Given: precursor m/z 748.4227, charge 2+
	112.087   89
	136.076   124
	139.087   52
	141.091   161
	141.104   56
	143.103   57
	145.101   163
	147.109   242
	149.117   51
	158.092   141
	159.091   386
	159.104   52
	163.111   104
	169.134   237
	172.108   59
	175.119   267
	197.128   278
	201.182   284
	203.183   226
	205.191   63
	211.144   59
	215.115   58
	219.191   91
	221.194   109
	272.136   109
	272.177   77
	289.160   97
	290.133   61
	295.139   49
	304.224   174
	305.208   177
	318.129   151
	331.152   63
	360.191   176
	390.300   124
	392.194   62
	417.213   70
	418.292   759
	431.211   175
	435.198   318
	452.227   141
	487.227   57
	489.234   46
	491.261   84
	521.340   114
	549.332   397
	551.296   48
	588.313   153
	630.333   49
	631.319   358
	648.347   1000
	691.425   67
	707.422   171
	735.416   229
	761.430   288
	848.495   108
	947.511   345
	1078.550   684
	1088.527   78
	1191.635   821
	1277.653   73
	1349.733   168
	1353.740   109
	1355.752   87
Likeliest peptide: (itraq8)-LMWIPVYGGR
Certainty: near certain
Close rivals: -
Mods: an iTRAQ 8-plex tag on the N-terminus; Chemical formula: C64[13C]7H110N17[15N]O15S; Calculated mass: 1494.8324 Da; Error: -1.0 ppm; Backbone bonds with an ion: 8 of 9
Explained peaks:
	112.087   89 "Imm-R-NH3"
	136.076   124 "Imm-Y"
	139.087   52 "none"
	141.091   161 "none"
	141.104   56 "none"
	143.103   57 "none"
	145.101   163 "none"
	147.109   242 "none"
	149.117   51 "none"
	158.092   141 "y1-NH3"
	159.091   386 "Imm-W"
	159.104   52 "none"
	163.111   104 "none"
	169.134   237 "int. PV-CO"
	172.108   59 "none"
	175.119   267 "y1"
	197.128   278 "int. PV"
	201.182   284 "none"
	203.183   226 "none"
	205.191   63 "none"
	211.144   59 "int. IP"
	215.115   58 "y2-NH3"
	219.191   91 "none"
	221.194   109 "none"
	272.136   109 "y3-NH3"
	272.177   77 "none"
	289.160   97 "y3"
	290.133   61 "int. MW-CO"
	295.139   49 "none"
	304.224   174 "none"
	305.208   177 "none"
	318.129   151 "int. MW"
	331.152   63 "none"
	360.191   176 "int. PVY"
	390.300   124 "a1"
	392.194   62 "none"
	417.213   70 "int. PVYG"
	418.292   759 "b1"
	431.211   175 "int. MWI"
	435.198   318 "y4-NH3"
	452.227   141 "y4"
	487.227   57 "none"
	489.234   46 "none"
	491.261   84 "none"
	521.340   114 "a2"
	549.332   397 "b2"
	551.296   48 "y5"
	588.313   153 "none"
	630.333   49 "none"
	631.319   358 "y6-NH3"
	648.347   1000 "y6"
	691.425   67 "none"
	707.422   171 "a3"
	735.416   229 "b3"
	761.430   288 "y7"
	848.495   108 "b4"
	947.511   345 "y8"
	1078.550   684 "y9"
	1088.527   78 "none"
	1191.635   821 "none"
	1277.653   73 "none"
	1349.733   168 "none"
	1353.740   109 "none"
	1355.752   87 "none"

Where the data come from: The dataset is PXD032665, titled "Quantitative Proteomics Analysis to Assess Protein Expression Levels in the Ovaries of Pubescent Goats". Taxon: Capra hircus. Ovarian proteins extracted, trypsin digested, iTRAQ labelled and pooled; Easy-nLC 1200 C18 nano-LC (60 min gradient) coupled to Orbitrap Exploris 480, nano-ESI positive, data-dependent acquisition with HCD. Proteolysis: trypsin.